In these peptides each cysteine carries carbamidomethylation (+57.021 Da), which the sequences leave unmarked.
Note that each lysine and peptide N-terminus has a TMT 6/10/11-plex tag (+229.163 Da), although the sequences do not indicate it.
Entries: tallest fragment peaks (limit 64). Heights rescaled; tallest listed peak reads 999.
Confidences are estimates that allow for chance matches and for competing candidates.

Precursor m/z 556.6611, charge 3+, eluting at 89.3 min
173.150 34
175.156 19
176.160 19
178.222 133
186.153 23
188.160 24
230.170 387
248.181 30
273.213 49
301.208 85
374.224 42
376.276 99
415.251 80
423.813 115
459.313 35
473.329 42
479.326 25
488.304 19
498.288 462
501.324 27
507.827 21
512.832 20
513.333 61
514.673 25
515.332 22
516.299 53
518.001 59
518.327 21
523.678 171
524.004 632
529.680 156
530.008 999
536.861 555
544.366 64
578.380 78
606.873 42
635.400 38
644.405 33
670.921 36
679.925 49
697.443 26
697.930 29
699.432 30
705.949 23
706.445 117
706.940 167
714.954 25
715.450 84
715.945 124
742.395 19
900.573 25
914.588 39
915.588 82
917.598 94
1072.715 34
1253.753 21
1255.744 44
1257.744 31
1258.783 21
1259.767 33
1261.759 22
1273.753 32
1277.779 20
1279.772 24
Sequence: ANT[Phospho]PELKK
Certainty: high
Protein: Protein ECT2 (Ect2, Q07139)
Position in protein: 357-364
Organism: Mus musculus
Measured neutral mass: 1666.961 Da
Fragment ions: 230.170 -> intact tag, 273.213 -> a1, 301.208 -> b1, 376.276 -> y1, 415.251 -> b2, 423.813 -> y3^2, 479.326 -> y4-18^2, 498.288 -> b3-98, 524.004 -> precursor-98^3, 536.861 -> y5^2, 578.380 -> y6-98^2, 635.400 -> y7-98^2, 697.443 -> internal-PELK, 1072.715 -> y5

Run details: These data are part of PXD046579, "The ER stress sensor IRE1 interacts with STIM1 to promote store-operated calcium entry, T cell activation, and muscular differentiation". Origin (species): Mus musculus. The sample: strain: mouse embryonic fibroblasts; material: cells; medium: 25 mM glucose medium; extract: Fe-NTA phosphopeptide enrichment; mixed genotypes: IRE1 knockout and IRE1 knockout with IRE1-HA re-expression. Enzyme: trypsin. Fragmentation was carried out by HCD, with Orbitrap Fusion Lumos as the instrument.